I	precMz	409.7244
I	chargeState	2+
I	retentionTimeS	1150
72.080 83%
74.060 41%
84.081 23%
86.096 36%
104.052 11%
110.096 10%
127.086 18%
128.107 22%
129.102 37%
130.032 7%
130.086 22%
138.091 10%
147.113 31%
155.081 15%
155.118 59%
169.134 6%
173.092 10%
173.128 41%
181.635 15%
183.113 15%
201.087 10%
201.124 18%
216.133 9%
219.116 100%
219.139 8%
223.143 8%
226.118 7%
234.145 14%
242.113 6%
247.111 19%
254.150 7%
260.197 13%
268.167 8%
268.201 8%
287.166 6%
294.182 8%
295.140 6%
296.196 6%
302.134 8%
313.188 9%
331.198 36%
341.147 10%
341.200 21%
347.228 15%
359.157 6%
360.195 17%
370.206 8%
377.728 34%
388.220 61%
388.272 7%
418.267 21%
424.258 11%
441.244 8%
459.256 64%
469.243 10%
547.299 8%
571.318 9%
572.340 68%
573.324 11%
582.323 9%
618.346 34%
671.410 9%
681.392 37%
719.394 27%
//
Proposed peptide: M[+15.9949]VLAGPSK
How sure: 0.99
Lower-ranked matches: n/a
Elemental formula: C35H63N9O11S; Calculated monoisotopic mass: 817.4368 Da; Mass error: -3.1 ppm; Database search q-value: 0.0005; Measured neutral mass: 817.434 Da
Interpreted peaks: 147.113 (y1), 234.145 (y2), 331.198 (y3), 388.220 (y4), 459.256 (y5), 572.340 (y6), 671.410 (y7), 247.111 (b2), 360.195 (b3), 129.102 (y1-H2O), 130.086 (y1-NH3), 216.133 (y2-H2O), 313.188 (y3-H2O), 370.206 (y4-H2O), 441.244 (y5-H2O), 183.113 (b2-CH4SO), 296.196 (b3-CH4SO), 424.258 (b5-CH4SO), 219.116 (a2), 377.728 (p-CH4SO++), 127.086 (GP-CO internal), 155.081 (GP internal), 226.118 (AGP internal), 242.113 (GPS internal), 72.080 (imm. V), 84.081 (imm. K-NH3), 86.096 (imm. L/I), 104.052 (imm. M)

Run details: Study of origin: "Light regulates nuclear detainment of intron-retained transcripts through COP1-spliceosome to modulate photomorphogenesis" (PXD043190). Organism of origin: Arabidopsis thaliana. Sample details: genotype: DCS3 overexpression (HA tag); treatment: immunoprecipitation bait DCS3 (HA tag). Enzyme: trypsin. MS instrument: Orbitrap Fusion | fragmentation: HCD.